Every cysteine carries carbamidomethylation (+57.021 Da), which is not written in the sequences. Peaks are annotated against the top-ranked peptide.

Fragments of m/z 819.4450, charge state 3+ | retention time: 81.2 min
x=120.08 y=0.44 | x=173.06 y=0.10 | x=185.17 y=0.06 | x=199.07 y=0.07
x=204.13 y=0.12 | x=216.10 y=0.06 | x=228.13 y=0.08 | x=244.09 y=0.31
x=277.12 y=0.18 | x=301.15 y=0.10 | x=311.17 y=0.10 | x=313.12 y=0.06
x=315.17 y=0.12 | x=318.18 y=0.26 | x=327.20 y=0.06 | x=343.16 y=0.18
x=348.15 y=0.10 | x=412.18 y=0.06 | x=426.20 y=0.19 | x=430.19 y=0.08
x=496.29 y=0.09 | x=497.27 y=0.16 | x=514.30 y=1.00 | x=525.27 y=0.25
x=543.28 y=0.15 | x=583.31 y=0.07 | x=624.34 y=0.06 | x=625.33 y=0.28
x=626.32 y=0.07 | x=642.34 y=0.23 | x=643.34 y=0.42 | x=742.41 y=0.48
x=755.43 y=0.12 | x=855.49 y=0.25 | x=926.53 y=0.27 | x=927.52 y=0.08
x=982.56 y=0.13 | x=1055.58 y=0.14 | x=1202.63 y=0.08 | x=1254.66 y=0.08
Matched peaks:
514.30,y5
742.41,y7
120.08,immonium F
643.34,y6
244.09,b3
625.33,y6-18
926.53,y9
318.18,y3
855.49,y8
525.27,b6-18
642.34,b7
343.16,b4
277.12,int FE
497.27,y5-17
543.28,b6
1055.58,y10
982.56,b10
315.17,a4
755.43,b8
204.13,y2
301.15,y3-17
173.06,b2
348.15,int AFE
311.17,int PVN
1202.63,y11
228.13,int IN
430.19,b5
1254.66,b14
412.18,b5-18
624.34,b7-18
327.20,int VIN
216.10,a3
Ranking:
#1 DGAVSLVINLGSGAFEAIVEPVNGK	0.90
Calculated mass: 2455.2959 Da | Error: +7.0 ppm | Explained intensity: 90% | Precursor neutral mass: 2455.313 Da

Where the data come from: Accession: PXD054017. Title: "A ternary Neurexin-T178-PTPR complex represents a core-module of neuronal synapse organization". The study's record names Mus musculus and Rattus norvegicus. Cleavage enzyme: trypsin.